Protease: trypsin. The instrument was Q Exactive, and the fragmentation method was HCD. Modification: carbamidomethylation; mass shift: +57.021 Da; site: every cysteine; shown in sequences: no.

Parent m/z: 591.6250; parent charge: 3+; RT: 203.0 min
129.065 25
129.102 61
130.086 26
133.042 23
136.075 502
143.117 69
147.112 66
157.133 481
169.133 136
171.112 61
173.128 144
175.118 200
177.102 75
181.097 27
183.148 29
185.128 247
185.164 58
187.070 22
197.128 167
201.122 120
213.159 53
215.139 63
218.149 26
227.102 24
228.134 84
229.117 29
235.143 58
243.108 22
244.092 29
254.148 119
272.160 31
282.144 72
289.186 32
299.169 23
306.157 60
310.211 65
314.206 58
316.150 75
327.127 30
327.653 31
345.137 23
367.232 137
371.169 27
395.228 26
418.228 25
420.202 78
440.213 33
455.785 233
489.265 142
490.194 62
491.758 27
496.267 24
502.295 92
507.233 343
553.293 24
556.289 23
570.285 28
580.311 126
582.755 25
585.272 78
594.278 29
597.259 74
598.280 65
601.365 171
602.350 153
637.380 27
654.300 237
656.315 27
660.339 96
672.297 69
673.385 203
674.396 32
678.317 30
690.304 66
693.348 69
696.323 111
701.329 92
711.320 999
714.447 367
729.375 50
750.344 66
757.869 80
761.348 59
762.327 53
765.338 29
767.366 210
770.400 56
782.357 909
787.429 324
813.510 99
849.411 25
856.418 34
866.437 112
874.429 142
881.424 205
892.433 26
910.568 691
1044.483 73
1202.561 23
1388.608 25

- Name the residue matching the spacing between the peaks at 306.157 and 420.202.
  With a residue mass of 114.043, asparagine (N) matches the gap of 114.045.

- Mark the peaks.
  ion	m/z
y1	175.118
y2	306.157
y3	420.202
y4	507.233
y5	654.300
y5^2+	327.653
y6	711.320
y7	782.357
y8	881.424
y9	1044.483
y11	1202.561
y13	1388.608
b2	185.128
b3	272.160
b8	729.375
b9	892.433
y7-NH3	765.338
b3-H2O	254.148
b4-H2O	367.232
b6-H2O	553.293
b9-H2O	874.429
a2	157.133
int. AG	129.065
int. VA-CO	143.117
int. VA	171.112
int. LS-CO	173.128
int. DA	187.070
int. LS	201.122
int. VAG	228.134
int. ID	229.117
int. DAG	244.092
int. LSI	314.206
int. SID	316.150
int. DAGT	345.137
imm Y	136.075

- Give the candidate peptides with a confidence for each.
  ALSIDAGTYVAGFSNMR, very strong